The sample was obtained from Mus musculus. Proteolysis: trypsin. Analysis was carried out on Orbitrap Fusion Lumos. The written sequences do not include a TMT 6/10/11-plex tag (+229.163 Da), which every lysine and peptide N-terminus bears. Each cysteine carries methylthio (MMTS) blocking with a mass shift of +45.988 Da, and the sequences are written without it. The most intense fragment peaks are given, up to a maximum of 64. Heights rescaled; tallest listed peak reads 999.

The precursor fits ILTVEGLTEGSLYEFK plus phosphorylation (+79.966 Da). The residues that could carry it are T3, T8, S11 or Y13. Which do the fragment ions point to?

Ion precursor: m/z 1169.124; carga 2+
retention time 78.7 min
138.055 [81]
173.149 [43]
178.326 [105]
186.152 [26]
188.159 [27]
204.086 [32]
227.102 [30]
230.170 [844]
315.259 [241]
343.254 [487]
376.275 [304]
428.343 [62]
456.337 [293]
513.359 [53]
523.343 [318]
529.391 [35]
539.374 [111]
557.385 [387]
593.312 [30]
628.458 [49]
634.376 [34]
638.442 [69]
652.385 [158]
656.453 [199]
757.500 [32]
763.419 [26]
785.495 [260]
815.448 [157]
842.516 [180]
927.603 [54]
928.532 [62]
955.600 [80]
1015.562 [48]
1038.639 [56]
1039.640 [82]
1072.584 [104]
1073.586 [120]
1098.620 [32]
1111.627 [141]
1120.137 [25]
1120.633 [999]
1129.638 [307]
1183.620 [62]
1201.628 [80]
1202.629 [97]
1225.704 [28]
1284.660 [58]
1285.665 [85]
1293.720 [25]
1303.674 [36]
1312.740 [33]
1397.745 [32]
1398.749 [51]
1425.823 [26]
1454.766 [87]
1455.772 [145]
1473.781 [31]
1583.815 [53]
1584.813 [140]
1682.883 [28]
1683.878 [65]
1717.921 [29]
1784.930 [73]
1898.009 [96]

Compatible with y6+ at 1015.562, y7+ at 1072.584 and y8+ at 1201.628: T8. Not compatible: S11. What is seen for b3+ at 557.385, b4+ at 656.453 and b5+ at 785.495 fits T8 and does not fit T3. A modification at T8 accounts for y4+ at 815.448, y7+ at 1072.584 and y8+ at 1201.628, whereas one at Y13 does not. site: T8 | peptide: ILTVEGLT[+79.9663]EGSLYEFK.

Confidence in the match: very high
Labelled peaks:
230.170	intact tag
315.259	a1+
343.254	b1+
376.275	y1+
428.343	a2+
456.337	b2+
523.343	y2+
529.391	a3+
539.374	b3-H2O+
557.385	b3+
628.458	a4+
634.376	y3-H2O+
638.442	b4-H2O+
652.385	y3+
656.453	b4+
757.500	a5+
785.495	b5+
815.448	y4+
842.516	b6+
927.603	a7+
928.532	y5+
955.600	b7+
1015.562	y6+
1038.639	b8-H3PO4+
1072.584	y7+
1073.586	y7+ iso1
1120.137	p-H3PO4++
1183.620	y8-H2O+
1201.628	y8+
1202.629	y8+ iso1
1284.660	y9-H3PO4+
1285.665	y9-H3PO4+ iso1
1397.745	y10-H3PO4+
1398.749	y10-H3PO4+ iso1
1454.766	y11-H3PO4+
1455.772	y11-H3PO4+ iso1
1583.815	y12-H3PO4+
1682.883	y13-H3PO4+